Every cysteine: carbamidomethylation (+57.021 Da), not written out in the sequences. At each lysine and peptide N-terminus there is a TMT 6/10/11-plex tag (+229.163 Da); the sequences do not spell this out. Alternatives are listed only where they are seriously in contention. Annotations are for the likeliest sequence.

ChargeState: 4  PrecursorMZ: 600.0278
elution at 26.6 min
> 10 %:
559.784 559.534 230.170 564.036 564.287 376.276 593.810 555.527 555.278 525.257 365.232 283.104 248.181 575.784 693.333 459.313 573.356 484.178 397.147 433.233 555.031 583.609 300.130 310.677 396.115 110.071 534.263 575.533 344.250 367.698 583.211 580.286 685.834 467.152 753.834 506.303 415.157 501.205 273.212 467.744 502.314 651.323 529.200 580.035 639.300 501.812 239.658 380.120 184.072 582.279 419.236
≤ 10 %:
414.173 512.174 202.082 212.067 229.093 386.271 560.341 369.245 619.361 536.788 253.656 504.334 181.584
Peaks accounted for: y1 +K 376.276, b1 +R 386.271, b5^2 433.233, y2-64 459.313, y3-64 573.356, y7-18^2 559.784, b2-17 506.303, b2-17^2 253.656, b3-18 619.361, b3-17^2 310.677, b4-17^2 367.698, b6-98^2 467.744, b7-98^2 525.257, b8-98^2 582.279, b9-98^2 639.300, b11-98^2 753.834, precursor-98^4 575.533, imm H 110.071, tag ion 230.170, precursor-98^4 13C 575.784
Match: RHNNNS(+79.97)DNNNDRNM(+15.99)K
Chance of being right: 99%
Modified residues: phosphorylation on S6 and oxidation on M14
Chemical formula: C84[13C]8H152N33[15N]2O36PS
Calculated monoisotopic mass: 2396.0807 Da
Precursor error: +0.6 ppm
Bonds covered: 3 of 14
Protein match: Uncharacterized protein (PF3D7_1142300, Q8IHU2)

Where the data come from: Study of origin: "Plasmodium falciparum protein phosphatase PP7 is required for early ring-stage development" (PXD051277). The material is from Plasmodium falciparum 3D7. Enzyme used for proteolysis: trypsin. MS instrument: Orbitrap Eclipse | fragmentation: HCD.